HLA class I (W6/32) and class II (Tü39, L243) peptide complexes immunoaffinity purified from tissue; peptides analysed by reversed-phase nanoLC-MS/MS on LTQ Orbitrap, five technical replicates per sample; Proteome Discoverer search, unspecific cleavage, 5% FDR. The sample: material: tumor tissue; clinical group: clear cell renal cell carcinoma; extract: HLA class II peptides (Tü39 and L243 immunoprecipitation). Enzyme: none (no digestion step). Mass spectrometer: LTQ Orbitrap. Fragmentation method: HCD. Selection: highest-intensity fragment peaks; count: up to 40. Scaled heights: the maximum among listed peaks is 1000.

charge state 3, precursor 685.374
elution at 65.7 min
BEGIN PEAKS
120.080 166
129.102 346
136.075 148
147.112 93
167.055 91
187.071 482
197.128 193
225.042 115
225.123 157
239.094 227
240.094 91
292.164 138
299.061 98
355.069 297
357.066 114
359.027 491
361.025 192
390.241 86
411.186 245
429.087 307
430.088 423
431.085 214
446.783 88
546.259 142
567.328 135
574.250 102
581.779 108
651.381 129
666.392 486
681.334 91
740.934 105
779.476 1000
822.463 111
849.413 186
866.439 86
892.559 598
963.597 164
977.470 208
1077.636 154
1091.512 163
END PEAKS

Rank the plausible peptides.
1. (-17.03)-QLGEYKFQNALLVRYTK (99%)

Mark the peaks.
{"120.080": "imm F", "129.102": "y1-H2O", "136.075": "imm Y", "147.112": "y1", "187.071": "internal-GE", "197.128": "a2", "225.123": "b2", "292.164": "internal-YK", "390.241": "y6²⁺", "411.186": "b4", "446.783": "y7²⁺", "546.259": "b9²⁺", "567.328": "y4", "574.250": "b5", "581.779": "b10²⁺", "666.392": "y5", "740.934": "y12²⁺", "779.476": "y6", "849.413": "b7", "892.559": "y7", "963.597": "y8", "977.470": "b8", "1077.636": "y9", "1091.512": "b9"}